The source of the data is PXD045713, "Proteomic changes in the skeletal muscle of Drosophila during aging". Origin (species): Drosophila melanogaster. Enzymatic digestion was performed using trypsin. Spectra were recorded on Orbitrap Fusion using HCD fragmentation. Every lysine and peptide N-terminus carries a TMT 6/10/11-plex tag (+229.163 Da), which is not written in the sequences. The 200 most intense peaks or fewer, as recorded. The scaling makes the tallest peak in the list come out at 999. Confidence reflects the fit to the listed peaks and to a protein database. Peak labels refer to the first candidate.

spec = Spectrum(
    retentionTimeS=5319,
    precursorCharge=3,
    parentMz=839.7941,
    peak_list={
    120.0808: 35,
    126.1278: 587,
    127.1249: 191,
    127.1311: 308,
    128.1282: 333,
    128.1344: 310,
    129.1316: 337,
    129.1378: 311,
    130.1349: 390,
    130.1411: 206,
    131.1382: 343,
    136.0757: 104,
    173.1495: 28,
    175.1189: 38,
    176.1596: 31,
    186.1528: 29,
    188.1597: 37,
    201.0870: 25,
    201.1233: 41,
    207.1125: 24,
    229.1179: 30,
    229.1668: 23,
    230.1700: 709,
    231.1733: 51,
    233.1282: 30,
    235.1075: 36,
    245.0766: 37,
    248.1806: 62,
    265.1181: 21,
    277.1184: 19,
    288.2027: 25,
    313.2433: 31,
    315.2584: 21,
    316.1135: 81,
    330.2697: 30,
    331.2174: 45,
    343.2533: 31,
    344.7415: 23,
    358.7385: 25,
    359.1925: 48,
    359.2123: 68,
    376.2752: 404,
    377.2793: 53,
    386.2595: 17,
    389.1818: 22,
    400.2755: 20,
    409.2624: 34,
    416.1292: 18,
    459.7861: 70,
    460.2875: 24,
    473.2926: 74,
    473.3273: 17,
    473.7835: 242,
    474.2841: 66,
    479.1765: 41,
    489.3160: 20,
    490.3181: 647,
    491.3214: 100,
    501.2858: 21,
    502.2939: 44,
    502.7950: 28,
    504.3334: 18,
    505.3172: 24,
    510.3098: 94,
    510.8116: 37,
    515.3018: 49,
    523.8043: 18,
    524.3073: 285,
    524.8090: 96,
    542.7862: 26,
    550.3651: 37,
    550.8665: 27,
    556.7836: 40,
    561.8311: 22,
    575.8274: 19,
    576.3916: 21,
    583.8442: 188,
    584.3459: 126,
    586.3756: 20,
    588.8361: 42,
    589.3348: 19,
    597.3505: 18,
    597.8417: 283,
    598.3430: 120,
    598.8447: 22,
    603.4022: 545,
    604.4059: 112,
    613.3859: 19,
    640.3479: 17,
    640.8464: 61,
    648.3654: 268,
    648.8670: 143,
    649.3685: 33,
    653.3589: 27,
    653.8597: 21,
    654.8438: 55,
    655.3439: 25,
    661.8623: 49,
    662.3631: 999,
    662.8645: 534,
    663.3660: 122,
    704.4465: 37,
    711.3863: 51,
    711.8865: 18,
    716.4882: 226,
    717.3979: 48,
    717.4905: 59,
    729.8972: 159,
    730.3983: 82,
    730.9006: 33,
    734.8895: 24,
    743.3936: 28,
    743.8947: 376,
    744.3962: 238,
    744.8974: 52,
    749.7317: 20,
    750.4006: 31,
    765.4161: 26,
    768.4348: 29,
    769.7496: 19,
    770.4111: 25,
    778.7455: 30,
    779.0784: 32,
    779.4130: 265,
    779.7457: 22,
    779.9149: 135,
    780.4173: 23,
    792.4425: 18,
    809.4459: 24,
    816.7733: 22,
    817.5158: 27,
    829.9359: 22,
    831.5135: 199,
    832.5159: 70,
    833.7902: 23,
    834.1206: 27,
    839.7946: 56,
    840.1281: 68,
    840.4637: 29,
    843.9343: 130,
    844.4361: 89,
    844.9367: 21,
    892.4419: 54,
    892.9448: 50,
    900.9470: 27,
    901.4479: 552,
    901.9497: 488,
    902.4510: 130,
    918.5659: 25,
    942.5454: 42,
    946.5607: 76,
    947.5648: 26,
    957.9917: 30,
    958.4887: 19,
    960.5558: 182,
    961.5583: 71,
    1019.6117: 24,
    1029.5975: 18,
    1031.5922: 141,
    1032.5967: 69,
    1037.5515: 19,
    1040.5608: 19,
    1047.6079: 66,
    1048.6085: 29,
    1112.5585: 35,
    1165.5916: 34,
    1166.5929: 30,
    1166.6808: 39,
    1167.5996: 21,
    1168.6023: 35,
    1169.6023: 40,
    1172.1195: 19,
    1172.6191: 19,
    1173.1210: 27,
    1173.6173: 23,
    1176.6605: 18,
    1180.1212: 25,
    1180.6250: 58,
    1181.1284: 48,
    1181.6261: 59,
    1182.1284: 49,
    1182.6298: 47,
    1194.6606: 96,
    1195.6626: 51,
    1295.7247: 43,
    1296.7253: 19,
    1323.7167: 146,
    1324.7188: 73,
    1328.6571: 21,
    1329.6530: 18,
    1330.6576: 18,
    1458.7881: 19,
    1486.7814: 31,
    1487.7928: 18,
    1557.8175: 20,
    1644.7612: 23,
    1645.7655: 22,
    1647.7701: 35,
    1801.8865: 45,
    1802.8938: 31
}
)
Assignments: y1 = 376.2752, y2 = 490.3181, y3 = 603.4022, y4 = 716.4882, y5 = 831.5135, y6 = 960.5558, y7 = 1031.5922, b1 = 359.2123, b2²⁺ = 358.7385, b3 = 817.5158, b3²⁺ = 409.2624, b4 = 946.5607, b4²⁺ = 473.7835, b5 = 1047.6079, b5²⁺ = 524.3073, b6²⁺ = 597.8417, b7 = 1323.7167, b7²⁺ = 662.3631, b8 = 1486.7814, b8²⁺ = 743.8947, b9 = 1557.8175, b9²⁺ = 779.4130, b10²⁺ = 843.9343, b11 = 1801.8865, b11²⁺ = 901.4479, b12²⁺ = 957.9917, y2-NH3 = 473.2926, y3-NH3 = 586.3756, y6-H2O = 942.5454, b5-H2O = 1029.5975, b5-H2O²⁺ = 515.3018, b6-H2O = 1176.6605, b6-H2O²⁺ = 588.8361, b7-H2O²⁺ = 653.3589, b8-H2O²⁺ = 734.8895, b9-H2O²⁺ = 770.4111, b11-H2O²⁺ = 892.4419, a1 = 331.2174, a4 = 918.5659, a5 = 1019.6117, a7 = 1295.7247, a8 = 1458.7881, precursor-H2O³⁺ = 833.7902, precursor³⁺ = 839.7946, internal-AE = 201.0870, internal-DI-CO = 201.1233, internal-YA-CO = 207.1125, internal-DI = 229.1179, internal-YA = 235.1075, internal-ED = 245.0766, internal-FE = 277.1184, internal-AED = 316.1135, internal-YAED = 479.1765, Imm-F = 120.0808, Imm-Y = 136.0757, intact tag = 230.1700, tag reporter = 126.1278, tag reporter = 127.1249, tag reporter = 127.1311, tag reporter = 128.1282, tag reporter = 128.1344, tag reporter = 129.1316, tag reporter = 129.1378, tag reporter = 130.1349, tag reporter = 130.1411, tag reporter = 131.1382, intact tag M+1 = 231.1733, y1 M+1 = 377.2793, b4²⁺ M+1 = 474.2841, y2 M+1 = 491.3214, b5²⁺ M+1 = 524.8090, b6-H2O²⁺ M+1 = 589.3348, b6²⁺ M+1 = 598.3430, b6²⁺ M+2 = 598.8447, y3 M+1 = 604.4059, b7-H2O²⁺ M+1 = 653.8597, b7²⁺ M+1 = 662.8645, b7²⁺ M+2 = 663.3660, y4 M+1 = 717.4905, b8²⁺ M+1 = 744.3962, b8²⁺ M+2 = 744.8974, b9²⁺ M+1 = 779.9149, b9²⁺ M+2 = 780.4173, y5 M+1 = 832.5159, precursor-H2O³⁺ M+1 = 834.1206, precursor³⁺ M+1 = 840.1281, precursor³⁺ M+2 = 840.4637, b10²⁺ M+1 = 844.4361, b10²⁺ M+2 = 844.9367, b11-H2O²⁺ M+1 = 892.9448, b11²⁺ M+1 = 901.9497, b11²⁺ M+2 = 902.4510, b4 M+1 = 947.5648, b12²⁺ M+1 = 958.4887, y6 M+1 = 961.5583, y7 M+1 = 1032.5967, b5 M+1 = 1048.6085, a7 M+1 = 1296.7253, b7 M+1 = 1324.7188, b8 M+1 = 1487.7928, b11 M+1 = 1802.8938
Sequence: EKTETFEYAEDIINK (confidence 0.99)
Chemical formula: C105[13C]12H184N21[15N]3O36
Intensity explained: 79%
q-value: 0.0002
Organism: Drosophila melanogaster
Order not shown by the fragments: none